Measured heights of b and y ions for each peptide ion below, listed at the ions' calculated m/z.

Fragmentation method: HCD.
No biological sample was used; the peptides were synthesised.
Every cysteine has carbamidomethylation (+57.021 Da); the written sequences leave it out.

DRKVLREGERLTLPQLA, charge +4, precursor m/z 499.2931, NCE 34
1. {203.139, 8} = y_2
2. {272.135, 1} = b_2
3. {384.746, 1} = b_6^2
4. {413.902, 1} = b_10^3
5. {428.250, 1} = y_4
6. {449.267, 1} = b_7^2
7. {485.279, 6} = b_12^3
8. {522.974, 50} = b_13^3
9. {542.299, 1} = b_9^2
10. {549.319, 1} = y_10^2
11. {555.325, 11} = b_14^3
12. {598.011, 100} = b_15^3
13. {627.046, 3} = y_16^3
14. {635.706, 8} = b_16^3
15. {642.382, 1} = y_6
16. {783.957, 1} = b_13^2
17. {832.484, 1} = b_14^2
18. {896.513, 3} = b_15^2

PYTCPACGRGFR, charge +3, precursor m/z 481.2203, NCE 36
1. {175.119, 81} = y_1
2. {261.123, 24} = b_2
3. {322.187, 9} = y_2
4. {362.171, 3} = b_3
5. {379.209, 14} = y_3
6. {412.203, 4} = y_7^2
7. {460.730, 76} = y_8^2
8. {522.202, 3} = b_4
9. {532.226, 17} = b_9^2
10. {540.745, 42} = y_9^2
11. {591.269, 100} = y_10^2
12. {672.800, 64} = y_11^2
13. {920.452, 13} = y_8
14. {1063.445, 8} = b_9

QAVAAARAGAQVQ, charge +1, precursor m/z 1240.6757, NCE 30
1. {668.384, 44} = b_7
2. {739.421, 17} = b_8
3. {867.480, 16} = b_10
4. {995.538, 18} = b_11
5. {1094.607, 67} = b_12
6. {1112.617, 100} = y_12

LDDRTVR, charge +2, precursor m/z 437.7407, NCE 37
1. {175.119, 46} = y_1
2. {229.118, 3} = b_2
3. {266.172, 46} = y_4^2
4. {323.685, 100} = y_5^2
5. {375.235, 17} = y_3
6. {381.199, 3} = y_6^2

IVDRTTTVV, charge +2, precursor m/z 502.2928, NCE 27
1. {118.086, 30} = y_1
2. {213.160, 11} = b_2
3. {217.155, 18} = y_2
4. {293.171, 1} = b_5^2
5. {318.202, 1} = y_3
6. {328.187, 1} = b_3
7. {343.695, 2} = b_6^2
8. {394.219, 5} = b_7^2
9. {443.753, 1} = b_8^2
10. {484.288, 3} = b_4
11. {585.336, 2} = b_5
12. {676.399, 3} = y_6
13. {686.383, 11} = b_6
14. {787.431, 100} = b_7
15. {791.426, 42} = y_7
16. {886.499, 58} = b_8
17. {890.494, 15} = y_8

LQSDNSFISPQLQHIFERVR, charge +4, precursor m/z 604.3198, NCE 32
1. {175.119, 7} = y_1
2. {242.150, 17} = b_2
3. {274.187, 1} = y_2
4. {329.182, 2} = b_3
5. {353.703, 1} = y_5^2
6. {410.245, 2} = y_6^2
7. {430.288, 1} = y_3
8. {444.209, 2} = b_4
9. {474.937, 34} = y_11^3
10. {478.775, 3} = y_7^2
11. {503.948, 11} = y_12^3
12. {542.804, 7} = y_8^2
13. {558.252, 1} = b_5
14. {559.331, 3} = y_4
15. {599.346, 17} = y_9^2
16. {645.284, 9} = b_6
17. {663.375, 13} = y_10^2
18. {706.399, 3} = y_5
19. {711.902, 93} = y_11^2
20. {714.364, 1} = b_18^3
21. {755.418, 100} = y_12^2
22. {792.352, 7} = b_7
23. {811.960, 56} = y_13^2
24. {819.484, 2} = y_6
25. {885.494, 12} = y_14^2
26. {905.436, 1} = b_8
27. {929.010, 7} = y_15^2
28. {986.032, 3} = y_16^2

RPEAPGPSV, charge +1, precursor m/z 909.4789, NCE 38
1. {254.161, 35} = b_2
2. {302.171, 63} = y_3
3. {383.204, 87} = b_3
4. {454.241, 29} = b_4
5. {456.245, 100} = y_5
6. {792.400, 33} = b_8

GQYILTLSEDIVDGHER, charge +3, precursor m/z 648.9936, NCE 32
1. {175.119, 9} = y_1
2. {186.087, 100} = b_2
3. {249.625, 1} = y_4^2
4. {304.162, 6} = y_2
5. {307.138, 1} = y_5^2
6. {349.151, 49} = b_3
7. {356.672, 2} = y_6^2
8. {413.214, 5} = y_7^2
9. {441.220, 4} = y_3
10. {462.235, 8} = b_4
11. {470.728, 4} = y_8^2
12. {498.242, 44} = y_4
13. {535.249, 3} = y_9^2
14. {575.319, 2} = b_5
15. {578.765, 21} = y_10^2
16. {613.269, 38} = y_5
17. {635.307, 18} = y_11^2
18. {676.366, 1} = b_6
19. {685.831, 22} = y_12^2
20. {712.337, 41} = y_6
21. {742.373, 24} = y_13^2
22. {798.915, 6} = y_14^2
23. {825.421, 18} = y_7
24. {880.447, 5} = y_15^2
25. {940.448, 22} = y_8
26. {1069.491, 16} = y_9
27. {1156.523, 42} = y_10
28. {1269.607, 13} = y_11
29. {1370.655, 9} = y_12
30. {1483.739, 4} = y_13

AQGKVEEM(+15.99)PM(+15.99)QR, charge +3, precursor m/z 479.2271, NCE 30
1. {175.119, 6} = y_1
2. {200.103, 34} = b_2
3. {274.136, 37} = y_4^2
4. {303.178, 7} = y_2
5. {371.690, 3} = b_7^2
6. {450.213, 4} = y_3
7. {547.266, 100} = y_4
8. {590.278, 10} = y_9^2
9. {618.789, 72} = y_10^2
10. {694.301, 6} = y_5
11. {742.373, 13} = b_7
12. {823.344, 6} = y_6
13. {952.386, 14} = y_7
14. {1051.455, 5} = y_8

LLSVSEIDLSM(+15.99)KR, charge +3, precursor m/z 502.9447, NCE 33
1. {175.119, 17} = y_1
2. {227.175, 51} = b_2
3. {303.214, 4} = y_2
4. {314.207, 8} = b_3
5. {325.686, 4} = y_5^2
6. {383.200, 7} = y_6^2
7. {439.742, 16} = y_7^2
8. {450.249, 5} = y_3
9. {504.263, 15} = y_8^2
10. {537.281, 24} = y_4
11. {547.779, 90} = y_9^2
12. {597.313, 26} = y_10^2
13. {640.829, 100} = y_11^2
14. {650.365, 27} = y_5
15. {697.371, 33} = y_12^2
16. {765.392, 58} = y_6
17. {878.476, 31} = y_7
18. {1007.519, 10} = y_8
19. {1094.551, 33} = y_9

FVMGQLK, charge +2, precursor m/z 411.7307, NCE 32
1. {147.113, 16} = y_1
2. {247.144, 15} = b_2
3. {260.197, 24} = y_2
4. {388.255, 4} = y_3
5. {445.277, 30} = y_4
6. {576.317, 100} = y_5
7. {675.386, 21} = y_6

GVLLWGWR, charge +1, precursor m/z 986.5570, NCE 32
1. {175.119, 100} = y_1
2. {270.181, 59} = b_3
3. {383.265, 40} = b_4
4. {569.345, 38} = b_5
5. {604.299, 15} = y_4
6. {626.366, 45} = b_6

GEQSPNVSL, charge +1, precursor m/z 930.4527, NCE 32
1. {187.071, 18} = b_2
2. {219.134, 10} = y_2
3. {315.130, 23} = b_3
4. {318.202, 5} = y_3
5. {402.162, 33} = b_4
6. {432.245, 4} = y_4
7. {529.298, 100} = y_5
8. {613.258, 7} = b_6
9. {616.330, 10} = y_6
10. {712.326, 28} = b_7
11. {799.358, 5} = b_8

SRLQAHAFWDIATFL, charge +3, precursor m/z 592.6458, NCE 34
1. {132.102, 8} = y_1
2. {244.140, 1} = b_2
3. {279.170, 13} = y_2
4. {347.193, 6} = b_6^2
5. {382.712, 12} = b_7^2
6. {456.246, 13} = b_8^2
7. {485.283, 2} = b_4
8. {549.286, 5} = b_9^2
9. {556.320, 3} = b_5
10. {606.799, 100} = b_10^2
11. {663.341, 15} = b_11^2
12. {693.379, 7} = b_6
13. {698.860, 9} = b_12^2
14. {749.383, 1} = b_13^2
15. {764.416, 6} = b_7
16. {911.485, 6} = b_8
17. {1083.551, 1} = y_9
18. {1097.564, 1} = b_9
19. {1212.591, 3} = b_10
20. {1325.675, 1} = b_11